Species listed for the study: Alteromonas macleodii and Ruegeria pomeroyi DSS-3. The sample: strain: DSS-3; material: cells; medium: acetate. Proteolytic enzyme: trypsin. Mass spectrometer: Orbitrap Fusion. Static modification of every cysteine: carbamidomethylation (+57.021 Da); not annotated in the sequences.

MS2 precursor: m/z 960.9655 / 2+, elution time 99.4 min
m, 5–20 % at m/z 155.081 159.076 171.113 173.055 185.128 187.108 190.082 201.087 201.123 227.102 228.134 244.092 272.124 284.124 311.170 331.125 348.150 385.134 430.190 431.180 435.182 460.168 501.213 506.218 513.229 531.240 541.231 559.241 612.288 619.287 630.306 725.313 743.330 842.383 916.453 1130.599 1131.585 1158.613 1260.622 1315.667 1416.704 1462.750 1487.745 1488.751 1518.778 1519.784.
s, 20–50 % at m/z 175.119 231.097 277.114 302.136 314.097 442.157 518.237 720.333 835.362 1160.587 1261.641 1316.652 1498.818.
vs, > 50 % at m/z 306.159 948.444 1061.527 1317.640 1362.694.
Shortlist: {"ESDAGVTTVLIDTTPDMR": "almost certain, 99%"}
Mods: none
Elemental formula: C79H133N21O32S
Theoretical neutral mass: 1919.9146 Da
Precursor error: +0.9 ppm
Intensity explained: 59%
Backbone bonds with an ion: 13 of 17
From protein: Metallo-beta-lactamase domain-containing protein (SPO2743, Q5LPV6)
Location: 47-64
Species: Ruegeria pomeroyi
Residues whose order the peaks leave open: E1-A4, P15-D16
Marked peaks:
* 175.12 = y1
* 201.12 = int VT
* 228.13 = int AGV
* 244.09 = int DAG
* 306.16 = y2
* 314.10 = b3-H2O
* 331.13 = int SDAG
* 385.13 = b4-H2O
* 442.16 = b5-H2O
* 460.17 = b5
* 501.21 = y4-NH3
* 518.24 = y4
* 531.24 = a6
* 541.23 = b6-H2O
* 559.24 = b6
* 619.29 = y5
* 720.33 = y6
* 835.36 = y7
* 842.38 = b9-H2O
* 948.44 = y8
* 1061.53 = y9
* 1160.59 = y10
* 1261.64 = y11
* 1362.69 = y12
* 1518.78 = y14
* 1519.78 = y14 M+1